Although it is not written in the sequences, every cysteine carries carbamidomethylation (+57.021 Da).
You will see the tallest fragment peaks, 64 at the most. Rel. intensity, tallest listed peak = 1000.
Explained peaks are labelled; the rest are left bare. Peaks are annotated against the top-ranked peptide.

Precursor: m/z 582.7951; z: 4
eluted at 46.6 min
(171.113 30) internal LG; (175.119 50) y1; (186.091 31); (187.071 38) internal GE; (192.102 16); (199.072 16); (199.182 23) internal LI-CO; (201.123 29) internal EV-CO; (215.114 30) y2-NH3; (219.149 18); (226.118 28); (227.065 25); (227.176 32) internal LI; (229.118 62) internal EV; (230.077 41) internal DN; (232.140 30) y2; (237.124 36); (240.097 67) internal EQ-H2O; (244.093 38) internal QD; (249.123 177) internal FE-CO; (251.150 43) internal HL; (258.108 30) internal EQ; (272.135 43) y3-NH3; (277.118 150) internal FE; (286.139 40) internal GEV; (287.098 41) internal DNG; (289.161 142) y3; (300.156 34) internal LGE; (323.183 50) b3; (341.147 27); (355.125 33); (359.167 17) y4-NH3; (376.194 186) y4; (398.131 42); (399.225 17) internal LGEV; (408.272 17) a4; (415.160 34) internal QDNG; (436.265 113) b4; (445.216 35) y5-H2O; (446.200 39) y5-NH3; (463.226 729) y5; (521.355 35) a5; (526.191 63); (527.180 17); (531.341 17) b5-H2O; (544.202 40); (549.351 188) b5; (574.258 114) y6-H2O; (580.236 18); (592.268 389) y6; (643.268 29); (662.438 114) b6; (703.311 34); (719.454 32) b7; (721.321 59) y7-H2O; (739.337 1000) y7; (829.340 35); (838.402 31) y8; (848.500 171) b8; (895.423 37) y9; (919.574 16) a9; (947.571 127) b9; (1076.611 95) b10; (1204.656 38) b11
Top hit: KGHLILGEVEQDNGVFESSGGR
Reliability: high
Mods: none; Formula: C99H158N30O35; Theoretical neutral mass: 2327.1506 Da; Bonds covered: 18 of 21

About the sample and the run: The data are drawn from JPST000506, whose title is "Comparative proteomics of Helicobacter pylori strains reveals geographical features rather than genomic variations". Conditions of this sample: organism: Helicobacter pylori. Protease used: trypsin.